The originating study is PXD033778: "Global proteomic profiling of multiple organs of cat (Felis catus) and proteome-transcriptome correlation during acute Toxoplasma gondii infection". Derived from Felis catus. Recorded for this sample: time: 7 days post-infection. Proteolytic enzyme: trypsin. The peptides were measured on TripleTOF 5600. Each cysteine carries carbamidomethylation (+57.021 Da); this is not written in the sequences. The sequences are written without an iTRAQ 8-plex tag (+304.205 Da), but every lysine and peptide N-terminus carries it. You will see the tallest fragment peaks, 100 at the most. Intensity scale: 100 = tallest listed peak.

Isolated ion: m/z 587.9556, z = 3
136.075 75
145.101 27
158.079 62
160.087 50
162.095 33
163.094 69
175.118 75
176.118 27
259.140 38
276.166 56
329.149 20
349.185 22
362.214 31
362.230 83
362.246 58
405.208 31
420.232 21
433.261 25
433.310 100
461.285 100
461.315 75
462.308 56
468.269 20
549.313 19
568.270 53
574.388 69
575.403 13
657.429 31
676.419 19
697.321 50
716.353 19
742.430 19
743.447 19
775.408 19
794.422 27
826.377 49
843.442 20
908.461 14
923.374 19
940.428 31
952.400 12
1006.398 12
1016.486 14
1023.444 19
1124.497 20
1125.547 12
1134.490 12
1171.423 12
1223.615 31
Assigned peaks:
ion	m/z
a2	433.310
b1	362.230
Imm-Y	136.075
y1	175.118
b3	574.388
y2	276.166
y4	568.270
y5	697.321
y2-NH3	259.140
b4-H2O	657.429
y3	405.208
y7-NH3	923.374
Candidate peptides:
1) GVITM[Oxidation]NEEYETR - confident
Formula: C67[13C]7H120N19[15N]O27S; Calculated mass: 1760.8558 Da; Mass error: -6.1 ppm; Bond coverage: 7 of 11; Source protein: Protein tyrosine phosphatase mitochondrial 1 (PTPMT1, A0ABI7YAX3); Measured neutral mass: 1760.845 Da; Residues the ladder does not order: V2-I3, T4-E7